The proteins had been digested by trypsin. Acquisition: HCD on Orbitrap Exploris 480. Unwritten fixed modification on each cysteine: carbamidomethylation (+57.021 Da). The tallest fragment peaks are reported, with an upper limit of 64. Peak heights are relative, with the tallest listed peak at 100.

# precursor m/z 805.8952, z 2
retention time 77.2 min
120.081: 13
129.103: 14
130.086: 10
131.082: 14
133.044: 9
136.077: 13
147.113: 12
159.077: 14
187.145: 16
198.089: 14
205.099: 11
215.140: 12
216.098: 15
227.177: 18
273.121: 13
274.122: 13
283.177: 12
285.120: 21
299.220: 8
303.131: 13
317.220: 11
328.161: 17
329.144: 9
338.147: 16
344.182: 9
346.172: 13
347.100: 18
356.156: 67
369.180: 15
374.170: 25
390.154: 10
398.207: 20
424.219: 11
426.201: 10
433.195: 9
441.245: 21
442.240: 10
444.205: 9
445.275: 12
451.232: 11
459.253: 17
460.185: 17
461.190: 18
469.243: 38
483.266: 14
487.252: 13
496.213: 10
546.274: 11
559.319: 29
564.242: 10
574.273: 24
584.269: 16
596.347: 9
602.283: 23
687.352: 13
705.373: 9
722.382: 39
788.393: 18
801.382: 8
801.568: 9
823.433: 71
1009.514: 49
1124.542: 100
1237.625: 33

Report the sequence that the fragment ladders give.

From precursor m/z 805.8952 and charge 2+, the neutral mass comes to 1609.776 Da.

y series, C-terminal end first, starting from the mass of water plus a proton (19.018):
y1 147.113: +128.095 = K
y3 317.220: +170.107 = a gap that could be A + V, or G + L/I
y4 445.275: +128.055 = Q
y5 559.319: +114.044 = N
y6 722.382: +163.063 = Y
y7 823.433: +101.051 = T
y8 1009.514: +186.081 = W
y9 1124.542: +115.028 = D
y10 1237.625: +113.083 = L/I
Step from the final y ion to the whole peptide (MH+): 373.16 = residues left unassigned

For the b series, read from the N-terminus and start from a proton (1.007):
b2 159.077: +158.070 = a gap that could be A + S, or G + T
b3 216.098: +57.021 = G
b4 273.121: +57.023 = G
b5 374.170: +101.049 = T
b6 487.252: +113.082 = L/I
b7 602.283: +115.031 = D

These steps get as far as <gap 158.070>GGTLDWTYNQ<gap 170.107>K, leaving the gaps open. Mass does not tell L from I, so L stands for either.

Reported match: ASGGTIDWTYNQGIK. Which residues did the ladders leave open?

158.070: AS, 158.069 by calculation
170.107: GI, 170.106 by calculation
The peptide's calculated mass is 1609.774 Da.

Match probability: 99%
Marked peaks:
y1+ +K: 147.11
y3+ +GI: 317.22
y4+ +Q: 445.28
y5+ +N: 559.32
y6+ +Y: 722.38
y7+ +T: 823.43
y8+ +W: 1009.51
y9+ +D: 1124.54
y10+ +I: 1237.63
b2+ +AS: 159.08
b3+ +G: 216.10
b4+ +G: 273.12
b5+ +T: 374.17
b6+ +I: 487.25
b7+ +D: 602.28
y1-H2O+: 129.10
y1-NH3+: 130.09
b3-H2O+: 198.09
b5-H2O+: 356.16
b6-H2O+: 469.24
b7-H2O+: 584.27
a2+: 131.08
a5+: 346.17
internal TI-CO: 187.15
internal TI: 215.14
internal SGGT: 303.13
Imm-Y: 136.08